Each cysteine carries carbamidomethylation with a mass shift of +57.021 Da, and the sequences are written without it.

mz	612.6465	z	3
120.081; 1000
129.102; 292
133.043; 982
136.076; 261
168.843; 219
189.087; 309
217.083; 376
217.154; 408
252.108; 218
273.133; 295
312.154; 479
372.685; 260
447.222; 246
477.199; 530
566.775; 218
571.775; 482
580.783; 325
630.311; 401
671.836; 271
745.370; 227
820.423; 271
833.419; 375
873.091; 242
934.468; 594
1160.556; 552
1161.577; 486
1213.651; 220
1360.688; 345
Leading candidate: DTLM(+15.99)ISRTPEVTCVVV, probability 0.99
Calculated monoisotopic mass: 1834.9169 Da
Precursor mass error: +0.4 ppm
Intensity explained: 61%
Backbone bonds with an ion: 8 of 15
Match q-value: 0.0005
Observed mass: 1834.918 Da
Specificity: one end was not made by the enzyme
Matched peaks: Imm-C(cam) 133.043; a2 189.087; b2 217.083; y2 217.154; b3-18 312.154; b4 477.199; b10-18^2 571.775; b10^2 580.783; b11^2 630.311; b12-18^2 671.836; y13-17^2 745.370; b7 833.419; b8 934.468; b10 1160.556; b12 1360.688

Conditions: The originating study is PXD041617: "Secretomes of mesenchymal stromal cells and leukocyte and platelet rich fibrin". The sample under study is from Homo sapiens. Conditioned media (48 h supplement-free culture or L-PRF), 3 kDa ultrafiltration, BCA assay, 10 µg protein trypsin digested; 0.5 µg peptides on Ultimate 3000 nano-LC with Orbitrap Exploris 480, label-free quantitation. The protein sample was treated with trypsin for digestion. Spectra were acquired by HCD fragmentation.